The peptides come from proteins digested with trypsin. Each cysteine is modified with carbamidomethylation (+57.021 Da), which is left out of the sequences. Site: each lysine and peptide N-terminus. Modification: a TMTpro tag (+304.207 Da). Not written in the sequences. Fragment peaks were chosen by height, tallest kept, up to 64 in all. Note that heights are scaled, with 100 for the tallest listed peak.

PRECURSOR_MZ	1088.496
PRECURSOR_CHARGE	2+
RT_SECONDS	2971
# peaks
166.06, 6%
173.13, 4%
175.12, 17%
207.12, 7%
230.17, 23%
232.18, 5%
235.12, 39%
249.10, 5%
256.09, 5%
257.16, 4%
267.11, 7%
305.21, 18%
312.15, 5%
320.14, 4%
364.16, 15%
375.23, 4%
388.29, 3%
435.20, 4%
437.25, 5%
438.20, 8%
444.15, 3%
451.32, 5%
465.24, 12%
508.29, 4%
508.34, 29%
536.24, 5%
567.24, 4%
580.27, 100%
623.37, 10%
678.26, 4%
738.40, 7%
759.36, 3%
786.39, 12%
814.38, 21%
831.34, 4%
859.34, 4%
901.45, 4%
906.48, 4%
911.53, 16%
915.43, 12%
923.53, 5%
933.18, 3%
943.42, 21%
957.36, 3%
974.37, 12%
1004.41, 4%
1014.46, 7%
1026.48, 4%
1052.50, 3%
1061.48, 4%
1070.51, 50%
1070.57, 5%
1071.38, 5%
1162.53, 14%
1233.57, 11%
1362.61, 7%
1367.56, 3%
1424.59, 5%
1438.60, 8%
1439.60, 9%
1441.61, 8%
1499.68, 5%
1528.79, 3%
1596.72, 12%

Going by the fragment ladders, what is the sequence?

The precursor at m/z 1088.496 with charge 2+ has a neutral mass of 2174.977 Da.

Reading from the C-terminal end, the y series starts at water plus a proton (19.018):
y1 451.32: +432.30 = K(+304.21)
y2 508.34: +57.02 = G
y3 623.37: +115.03 = D
y4 738.40: +115.03 = D
y5 901.45: +163.05 = Y
y6 1061.48: +160.03 = C(+57.02)
y7 1162.53: +101.05 = T
y8 1233.57: +71.04 = A
y9 1362.61: +129.04 = E
y10 1499.68: +137.07 = H
y11 1596.72: +97.04 = P
From the last y ion up to MH+: 579.26 = maybe C(+57.02) + D, after taking off the terminal +304.21; order not shown

Reading the b ions from the N-terminus, with a proton (1.007) as the start:
b1 465.24: +464.23 = C(+57.02) with the terminal +304.21
b2 580.27: +115.03 = D
b4 814.38: +234.11 = maybe A + Y, or F + S, or H + P; order not shown
b5 943.42: +129.04 = E
b6 1014.46: +71.04 = A
b? 1438.60: +424.14 = a gap, not read here

Match: CDPHEATCYDDGK, calculated mass 2174.986 Da.

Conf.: confident, 99%
What each peak is: internal-PH-CO 207.12, internal-PH 235.12, internal-HE-H2O 249.10, internal-HE 267.11, cleaved tag 305.21, internal-PHE 364.16, internal-PHEA 435.20, a1 437.25, y1 451.32, b1 465.24, y2 508.34, internal-PHEAT 536.24, b2 580.27, y3 623.37, y4 738.40, a4 786.39, b4 814.38, y5 901.45, a5 915.43, b5 943.42, b6 1014.46, y6 1061.48, y7 1162.53, y8 1233.57, y9 1362.61, b9 1438.60, b9 isotope 1439.60, y10 1499.68, y11 1596.72